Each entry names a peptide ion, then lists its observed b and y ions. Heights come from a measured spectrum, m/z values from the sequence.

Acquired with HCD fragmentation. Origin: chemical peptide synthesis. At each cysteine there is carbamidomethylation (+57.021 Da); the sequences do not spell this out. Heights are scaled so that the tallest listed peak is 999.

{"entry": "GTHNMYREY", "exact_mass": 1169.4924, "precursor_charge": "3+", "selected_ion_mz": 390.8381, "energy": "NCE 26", "mass": [159.0764,182.0812,271.1130,296.1353,381.1680,410.1783,430.6952,467.2249,495.2165,541.2188,557.2427,630.2882,761.3287,875.3716], "RelativeIntensity": [380,220,40,40,40,190,150,789,180,160,170,999,60,110], "assignment": ["b2+","y1+","b5++","b3+","y5++","b4+","b7++","y3+","b8++","b5+","y8++","y4+","y5+","y6+"]}

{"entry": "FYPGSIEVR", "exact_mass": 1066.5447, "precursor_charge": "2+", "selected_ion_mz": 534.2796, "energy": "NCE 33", "mass": [175.1190,274.1874,311.1390,379.2138,403.2299,460.7455,516.3140,603.3461,660.3675,757.4203], "RelativeIntensity": [70,150,60,909,50,20,40,170,430,999], "assignment": ["y1+","y2+","b2+","y7++","y3+","y8++","y4+","y5+","y6+","y7+"]}

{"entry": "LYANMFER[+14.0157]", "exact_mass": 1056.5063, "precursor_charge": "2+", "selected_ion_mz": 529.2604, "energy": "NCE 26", "mass": [189.1346,277.1547,318.1772,348.1918,462.2347,465.2456,472.7184,596.2861,710.3290,781.3661,944.4294], "RelativeIntensity": [70,270,30,40,10,140,60,90,290,999,240], "assignment": ["y1+","b2+","y2+","b3+","b4+","y3+","y7++","y4+","y5+","y6+","y7+"]}